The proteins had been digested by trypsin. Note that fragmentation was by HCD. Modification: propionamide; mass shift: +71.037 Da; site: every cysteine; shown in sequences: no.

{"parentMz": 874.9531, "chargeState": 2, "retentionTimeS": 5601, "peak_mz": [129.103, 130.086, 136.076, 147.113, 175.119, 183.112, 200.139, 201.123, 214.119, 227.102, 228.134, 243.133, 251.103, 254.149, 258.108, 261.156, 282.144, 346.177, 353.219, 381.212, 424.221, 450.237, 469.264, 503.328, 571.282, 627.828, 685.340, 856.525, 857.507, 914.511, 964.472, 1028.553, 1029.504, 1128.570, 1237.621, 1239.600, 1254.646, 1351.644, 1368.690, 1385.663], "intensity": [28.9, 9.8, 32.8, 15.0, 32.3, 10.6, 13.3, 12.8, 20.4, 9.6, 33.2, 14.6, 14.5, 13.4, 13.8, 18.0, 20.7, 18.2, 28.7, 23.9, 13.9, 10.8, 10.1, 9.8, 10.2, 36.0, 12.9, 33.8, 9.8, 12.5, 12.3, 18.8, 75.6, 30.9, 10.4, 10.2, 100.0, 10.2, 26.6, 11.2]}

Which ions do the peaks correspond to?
{"y1+ +R": 175.12, "y4+ +SIK": 503.33, "y7+ +TFY": 914.51, "y8+ +N": 1028.55, "y10+ +PE": 1254.65, "y10++": 627.83, "y11+ +N": 1368.69, "b3+ +[Gln->pyro-Glu]-QAV": 282.14, "b4+ +V": 381.21, "y10-NH3+": 1237.62, "a3+": 254.15, "a4+": 353.22, "int(SI-H2O)": 183.11, "int(SI)": 201.12, "int(VN)": 214.12, "int(PE)": 227.10, "imm. Y": 136.08}

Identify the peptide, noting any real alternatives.
1. [Gln->pyro-Glu]-QAVVNPENTFYSIKR [confident]
Probably co-isolated: YSIEQVGVSTNFYGGK (2+), giving y1+ 147.11, b2+ 251.10, y3+ 261.16, y4+ 424.22, y10+ 1029.50, y11+ 1128.57, y13+ 1385.66